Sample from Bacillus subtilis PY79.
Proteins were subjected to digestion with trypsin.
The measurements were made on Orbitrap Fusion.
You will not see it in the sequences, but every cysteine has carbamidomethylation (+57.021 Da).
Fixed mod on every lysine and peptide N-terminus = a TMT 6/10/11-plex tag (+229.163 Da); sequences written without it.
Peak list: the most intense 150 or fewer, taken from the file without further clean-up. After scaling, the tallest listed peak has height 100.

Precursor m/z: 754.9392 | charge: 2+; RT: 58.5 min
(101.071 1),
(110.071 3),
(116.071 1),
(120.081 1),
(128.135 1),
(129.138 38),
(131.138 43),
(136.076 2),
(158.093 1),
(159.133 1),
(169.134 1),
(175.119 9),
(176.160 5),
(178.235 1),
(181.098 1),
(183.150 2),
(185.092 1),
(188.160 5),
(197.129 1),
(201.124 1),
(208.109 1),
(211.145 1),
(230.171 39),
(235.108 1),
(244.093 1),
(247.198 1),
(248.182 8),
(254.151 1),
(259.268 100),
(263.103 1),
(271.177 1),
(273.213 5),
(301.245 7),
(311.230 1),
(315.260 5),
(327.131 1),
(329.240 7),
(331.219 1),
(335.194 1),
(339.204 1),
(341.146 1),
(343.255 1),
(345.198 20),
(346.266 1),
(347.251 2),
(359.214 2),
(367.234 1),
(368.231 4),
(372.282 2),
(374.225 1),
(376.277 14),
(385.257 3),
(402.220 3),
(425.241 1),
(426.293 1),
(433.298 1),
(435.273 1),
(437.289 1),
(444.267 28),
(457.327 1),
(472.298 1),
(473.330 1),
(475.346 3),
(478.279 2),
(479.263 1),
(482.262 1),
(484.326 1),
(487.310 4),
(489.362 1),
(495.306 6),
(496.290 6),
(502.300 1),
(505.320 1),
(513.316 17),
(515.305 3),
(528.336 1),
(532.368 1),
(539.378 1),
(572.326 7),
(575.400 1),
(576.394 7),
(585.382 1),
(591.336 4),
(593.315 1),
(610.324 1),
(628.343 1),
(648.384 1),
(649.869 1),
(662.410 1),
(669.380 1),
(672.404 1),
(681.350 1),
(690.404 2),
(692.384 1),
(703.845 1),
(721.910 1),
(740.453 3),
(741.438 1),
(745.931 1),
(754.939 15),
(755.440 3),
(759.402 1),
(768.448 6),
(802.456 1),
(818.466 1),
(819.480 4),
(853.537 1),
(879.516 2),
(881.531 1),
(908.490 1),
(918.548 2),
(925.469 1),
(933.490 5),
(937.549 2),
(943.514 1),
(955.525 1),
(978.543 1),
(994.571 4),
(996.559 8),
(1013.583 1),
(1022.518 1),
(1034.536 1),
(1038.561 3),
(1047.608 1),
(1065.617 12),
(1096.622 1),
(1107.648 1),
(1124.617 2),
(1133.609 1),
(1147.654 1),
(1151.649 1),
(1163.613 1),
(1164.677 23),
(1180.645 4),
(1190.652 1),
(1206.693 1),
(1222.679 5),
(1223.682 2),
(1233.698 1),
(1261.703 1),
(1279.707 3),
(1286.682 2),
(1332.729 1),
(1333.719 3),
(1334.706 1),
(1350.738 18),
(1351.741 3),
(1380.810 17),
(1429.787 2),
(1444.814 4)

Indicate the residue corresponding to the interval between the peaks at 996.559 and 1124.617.
The gap comes to 128.058. The residue that fits is glutamine (Q), residue mass 128.059.

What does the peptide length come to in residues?
Peptide length = 12 residues.

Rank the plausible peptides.
  N[Deamidated]GIGPVIDQPIR [0.99]

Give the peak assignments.
101.07 is immonium Q, 128.14 is tag reporter, 129.14 is tag reporter, 131.14 is tag reporter, 158.09 is y1-NH3, 175.12 is y1, 230.17 is whole tag, 254.15 is internal GPV, 271.18 is y2-NH3, 339.20 is internal QPI, 341.15 is internal DQP, 345.20 is b1, 367.23 is internal IGPV, 368.23 is y3-NH3, 374.23 is a2, 385.26 is y3, 402.22 is b2, 425.24 is internal PVID, 487.31 is a3, 495.31 is y4-H2O, 496.29 is y4-NH3, 513.32 is y4, 515.31 is b3, 572.33 is b4, 628.34 is y5, 669.38 is b5, 740.45 is a6, 745.93 is precursor-H2O++, 754.94 is precursor++, 755.44 is precursor++ M+1, 768.45 is b6, 853.54 is a7, 881.53 is b7, 937.55 is y8, 978.54 is b8-H2O, 994.57 is y9, 996.56 is b8, 1096.62 is a9, 1107.65 is y10, 1124.62 is b9, 1147.65 is y11-NH3, 1164.68 is y11

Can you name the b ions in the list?
b1, b2, b3, b4, b5, b6, b7, b8 and b9.

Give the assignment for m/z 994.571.
mz=994.571; ion=y9; description=the last 9 residues (GPVIDQPIR), charge 1+

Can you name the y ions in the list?
y1, y3, y4, y5, y8, y9, y10 and y11.

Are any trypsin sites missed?
No missed cleavages.